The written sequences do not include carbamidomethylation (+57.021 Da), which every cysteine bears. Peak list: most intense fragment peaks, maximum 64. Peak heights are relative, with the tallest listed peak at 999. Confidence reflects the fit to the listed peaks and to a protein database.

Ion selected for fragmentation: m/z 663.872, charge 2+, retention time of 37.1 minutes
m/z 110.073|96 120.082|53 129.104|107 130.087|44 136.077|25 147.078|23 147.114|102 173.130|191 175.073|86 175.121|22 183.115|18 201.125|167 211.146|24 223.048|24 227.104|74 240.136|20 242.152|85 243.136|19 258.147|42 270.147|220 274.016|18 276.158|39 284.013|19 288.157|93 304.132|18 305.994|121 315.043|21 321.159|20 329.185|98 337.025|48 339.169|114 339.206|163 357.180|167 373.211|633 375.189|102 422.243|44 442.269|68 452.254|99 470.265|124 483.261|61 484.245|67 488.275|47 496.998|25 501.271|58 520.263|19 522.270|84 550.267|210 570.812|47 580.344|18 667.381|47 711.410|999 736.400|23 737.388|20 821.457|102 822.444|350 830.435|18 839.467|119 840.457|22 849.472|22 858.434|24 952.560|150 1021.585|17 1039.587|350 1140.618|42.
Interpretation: SSISLQPLQPEK (0.99)
Mods: none
Elemental formula: C58H99N15O20
Residues the ladder does not order: P7-L8
Fragment ions:
m/z 110.073|96(none) 120.082|53(none) 129.104|107(y(1)-18) 130.087|44(y(1)-17) 136.077|25(none) 147.078|23(a(2)) 147.114|102(y(1)) 173.130|191(SI-28 internal) 175.073|86(b(2)) 175.121|22(none) 183.115|18(SI-18 internal) 201.125|167(SI internal) 211.146|24(PL internal) 223.048|24(none) 227.104|74(PE internal) 240.136|20(none) 242.152|85(LQ internal) 243.136|19(none) 258.147|42(y(2)-18) 270.147|220(b(3)-18) 274.016|18(none) 276.158|39(y(2)) 284.013|19(none) 288.157|93(b(3)) 304.132|18(none) 305.994|121(none) 315.043|21(none) 321.159|20(none) 329.185|98(SLQ internal) 337.025|48(none) 339.169|114(none) 339.206|163(LQP internal) 357.180|167(b(4)-18) 373.211|633(y(3)) 375.189|102(b(4)) 422.243|44(none) 442.269|68(ISLQ internal) 452.254|99(none) 470.265|124(b(5)-18) 483.261|61(y(4)-18) 484.245|67(y(4)-17) 488.275|47(b(5)) 496.998|25(none) 501.271|58(y(4)) 520.263|19(none) 522.270|84(none) 550.267|210(none) 570.812|47(none) 580.344|18(none) 667.381|47(none) 711.410|999(y(6)) 736.400|23(none) 737.388|20(none) 821.457|102(y(7)-18) 822.444|350(y(7)-17) 830.435|18(none) 839.467|119(y(7)) 840.457|22(none) 849.472|22(none) 858.434|24(none) 952.560|150(y(8)) 1021.585|17(y(9)-18) 1039.587|350(y(9)) 1140.618|42(none).

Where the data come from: Derived from Homo sapiens. The fragments were produced by HCD.